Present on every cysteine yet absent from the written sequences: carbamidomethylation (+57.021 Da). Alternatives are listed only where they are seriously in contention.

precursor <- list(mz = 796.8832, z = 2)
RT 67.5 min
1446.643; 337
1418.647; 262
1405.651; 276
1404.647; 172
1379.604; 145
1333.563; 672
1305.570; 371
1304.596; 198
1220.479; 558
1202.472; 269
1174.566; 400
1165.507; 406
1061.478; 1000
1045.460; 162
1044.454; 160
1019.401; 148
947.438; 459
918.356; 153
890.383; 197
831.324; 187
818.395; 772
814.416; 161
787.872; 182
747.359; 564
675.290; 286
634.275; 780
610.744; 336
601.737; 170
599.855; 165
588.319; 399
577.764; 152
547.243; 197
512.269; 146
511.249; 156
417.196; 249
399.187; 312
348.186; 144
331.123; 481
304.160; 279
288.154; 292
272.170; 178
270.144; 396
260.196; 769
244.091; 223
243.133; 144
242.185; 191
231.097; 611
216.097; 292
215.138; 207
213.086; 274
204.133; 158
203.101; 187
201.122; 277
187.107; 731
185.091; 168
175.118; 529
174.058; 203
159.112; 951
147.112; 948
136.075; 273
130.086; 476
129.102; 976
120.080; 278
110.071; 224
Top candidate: (+42.01)-MEDGREASTNSLLK (almost certain)
PTMs: acetylation on the N-terminus
Formula: C64H109N19O26S
Calculated mass: 1591.7512 Da
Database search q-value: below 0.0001
Taxon: Sparus aurata
Neutral mass: 1591.752 Da
Interpreted peaks: 129.102 y1-H2O | 130.086 y1-NH3 | 147.112 y1 | 174.058 b1 | 242.185 y2-H2O | 260.196 y2 | 588.319 y11++ | 601.737 b11-H2O++ | 610.744 b11++ | 787.872 p-H2O++ | 831.324 b7 | 918.356 b8 | 1019.401 b9 | 1202.472 b11-H2O | 1220.479 b11 | 1305.570 a12 | 1333.563 b12 | 1418.647 a13 | 1446.643 b13
Another precursor seems to contribute: SVTELNEALSNEER [z=2] - 175.118 y1 | 187.107 b2 | 288.154 b3 | 304.160 y2 | 417.196 b4 | 547.243 y4 | 634.275 y5 | 747.359 y6 | 818.395 y7 | 947.438 y8 | 1061.478 y9 | 1174.566 y10 | 1404.647 y12

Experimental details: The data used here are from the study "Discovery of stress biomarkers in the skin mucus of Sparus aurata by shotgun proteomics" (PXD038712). Sample from Sparus aurata. Recorded for this sample: material: skin mucus; treatment: hypoxia. Digestion was done with trypsin. What were the spectra measured on? Q Exactive.